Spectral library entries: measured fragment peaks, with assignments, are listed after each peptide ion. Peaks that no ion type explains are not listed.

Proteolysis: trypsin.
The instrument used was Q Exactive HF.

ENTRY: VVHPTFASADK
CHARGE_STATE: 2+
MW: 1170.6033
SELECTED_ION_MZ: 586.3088
# Mass  Height  annotation
120.080  18  immonium F
129.102  100  y1-18
130.086  26  y1-17
147.112  22  y1
171.113  22  internal-PT-28
171.149  12  a2
199.108  24  internal-PT
235.118  44  internal-HP
244.128  20  y2-18
262.139  20  y2
318.193  22  b3-18
333.173  17  y3
336.203  49  b3
420.208  24  y4
491.246  19  y5
638.311  17  y6
836.413  61  y8
Conf.: near certain

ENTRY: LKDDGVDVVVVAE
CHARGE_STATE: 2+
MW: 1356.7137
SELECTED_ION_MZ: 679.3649
# Mass  Height  annotation
130.050  21  y1-18
143.118  28  internal-VA-28
148.060  100  y1
171.113  33  internal-VA
171.149  15  internal-VV-28
199.144  27  internal-VV
219.097  73  y2
387.148  19  internal-DDGV
628.325  20  b6
743.358  28  b7
842.420  53  b8
941.503  70  b9
1040.561  27  b10
Conf.: near certain